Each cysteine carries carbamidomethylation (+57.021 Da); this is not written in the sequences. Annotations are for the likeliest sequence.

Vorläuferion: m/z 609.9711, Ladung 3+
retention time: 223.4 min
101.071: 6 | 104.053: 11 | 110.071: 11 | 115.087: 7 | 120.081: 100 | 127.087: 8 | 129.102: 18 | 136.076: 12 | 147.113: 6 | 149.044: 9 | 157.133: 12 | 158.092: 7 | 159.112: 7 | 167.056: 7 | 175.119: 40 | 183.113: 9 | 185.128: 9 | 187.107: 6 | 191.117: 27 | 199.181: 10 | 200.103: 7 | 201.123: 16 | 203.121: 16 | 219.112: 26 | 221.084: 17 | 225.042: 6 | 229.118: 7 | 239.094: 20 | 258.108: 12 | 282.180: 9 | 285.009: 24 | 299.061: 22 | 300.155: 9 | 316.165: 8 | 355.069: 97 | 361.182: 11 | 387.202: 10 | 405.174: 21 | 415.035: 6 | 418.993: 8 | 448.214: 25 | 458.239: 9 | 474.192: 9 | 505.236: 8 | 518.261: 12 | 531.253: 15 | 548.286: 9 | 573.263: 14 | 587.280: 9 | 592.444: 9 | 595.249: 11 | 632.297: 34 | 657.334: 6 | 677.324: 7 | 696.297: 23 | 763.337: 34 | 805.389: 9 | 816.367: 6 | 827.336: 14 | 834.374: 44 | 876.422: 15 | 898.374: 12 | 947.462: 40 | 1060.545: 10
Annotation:
- y1, 175.12
- y3, 361.18
- y4, 448.21
- y5, 595.25
- y6, 696.30
- y7, 827.34
- y8, 898.37
- b2, 219.11
- b4, 405.17
- b5, 518.26
- y1-NH3, 158.09
- y5-CH4SO, 531.25
- y6-CH4SO, 632.30
- y7-CH4SO, 763.34
- y8-CH4SO, 834.37
- y9-CH4SO, 947.46
- a2, 191.12
- internal AAD, 258.11
- internal ADI, 300.16
- internal LAM, 316.17
- immonium M, 104.05
- immonium F, 120.08
ID: FAADIISVLAMTM(+15.99)SGER - 0.99
Modifications: oxidation on M13
Theoretical neutral mass: 1826.8907 Da
Precursor mass error: +0.4 ppm
Share of listed intensity explained: 51%
Cleavages seen: 10 of 16
From protein: 26S proteasome non-ATPase regulatory subunit 2 (PSMD2, Q13200)
Species: Homo sapiens
Observed mass: 1826.891 Da
Order not shown by the fragments: F1-A2, A3-D4, I6-L9, G15-E16

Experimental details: The sample material stems from Homo sapiens. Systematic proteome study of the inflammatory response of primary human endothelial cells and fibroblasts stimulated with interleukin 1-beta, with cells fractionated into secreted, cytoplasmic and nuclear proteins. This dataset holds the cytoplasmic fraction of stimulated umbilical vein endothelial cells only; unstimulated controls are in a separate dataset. Proteins were subjected to digestion with trypsin. Fragmentation by HCD.